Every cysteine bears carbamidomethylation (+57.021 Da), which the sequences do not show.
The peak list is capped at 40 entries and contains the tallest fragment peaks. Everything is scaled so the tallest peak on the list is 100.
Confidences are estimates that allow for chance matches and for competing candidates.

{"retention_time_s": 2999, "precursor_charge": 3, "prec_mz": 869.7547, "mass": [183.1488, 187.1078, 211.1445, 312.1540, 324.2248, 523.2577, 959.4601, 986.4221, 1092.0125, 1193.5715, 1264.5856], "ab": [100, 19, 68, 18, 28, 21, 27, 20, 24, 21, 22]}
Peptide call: DVPIIVDNEANYAAYGEHLYGAGR
Conf.: 90%
Elemental formula: C116H171N31O38
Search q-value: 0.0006
From protein: ROK family transcriptional regulator (RAM_35530, A0A9R0UC07)
Taxon: Amycolatopsis mediterranei
Observed mass: 2606.242 Da
Order not shown by the fragments: D1-P3, I5-Y12, A14-Y15, G16-L19, Y20-R24
Identified fragments:
  183.1488 internal PI-28
  187.1078 a2
  211.1445 internal PI
  312.1540 b3
  324.2248 internal PII
  523.2577 y5
  959.4601 y9
  1092.0125 y20^2
  1193.5715 y11
  1264.5856 y12

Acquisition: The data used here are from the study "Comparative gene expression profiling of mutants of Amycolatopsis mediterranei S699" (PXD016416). The sample comes from Amycolatopsis mediterranei S699. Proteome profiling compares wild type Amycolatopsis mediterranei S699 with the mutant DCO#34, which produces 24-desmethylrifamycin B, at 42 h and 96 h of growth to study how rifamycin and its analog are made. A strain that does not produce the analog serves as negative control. Recorded for this sample: material: cells. Digestion was done with trypsin. Recorded on Q Exactive.